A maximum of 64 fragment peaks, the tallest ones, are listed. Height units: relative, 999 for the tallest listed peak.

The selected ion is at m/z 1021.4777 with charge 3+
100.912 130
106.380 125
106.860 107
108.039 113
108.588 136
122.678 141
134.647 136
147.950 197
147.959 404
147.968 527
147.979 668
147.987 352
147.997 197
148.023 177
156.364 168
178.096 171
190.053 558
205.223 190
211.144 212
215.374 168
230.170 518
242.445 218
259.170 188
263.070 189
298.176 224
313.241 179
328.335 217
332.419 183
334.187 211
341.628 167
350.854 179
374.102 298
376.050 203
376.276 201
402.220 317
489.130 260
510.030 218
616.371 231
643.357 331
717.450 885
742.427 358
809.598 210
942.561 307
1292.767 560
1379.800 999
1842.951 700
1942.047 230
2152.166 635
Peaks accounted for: 376.28 y1 +K[+229.1629]; 717.45 y4 +PPF; 942.56 y6 +PQ; 1292.77 y9 +PPR; 1379.80 y10 +S; 1842.95 y15; 2152.17 y18 +PLV; 190.05 b1 +[+42.0106]-M[+15.9949]; 298.18 internal-SPL; 230.17 tag ion
Rank 1: [+42.0106]-M[+15.9949]EDM[+15.9949]DQSPLVSSSSDSPPRPQPPFK[+229.1629]
Match probability: 90%
Molecular formula: C127[13C]4H205N32[15N]O47S2
Calculated monoisotopic mass: 3061.4212 Da
Explained intensity: 39%
Bonds covered: 8 of 24
Order not shown by the fragments: E2-S7, P8-V10, S11-D15, P17-R19, P20-Q21, P22-F24

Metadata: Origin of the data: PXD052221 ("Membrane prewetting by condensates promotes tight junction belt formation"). This one is from Canis lupus familiaris. Sample details: strain: MDCK-II. Digest: trypsin. MS/MS acquired on Orbitrap Fusion Lumos.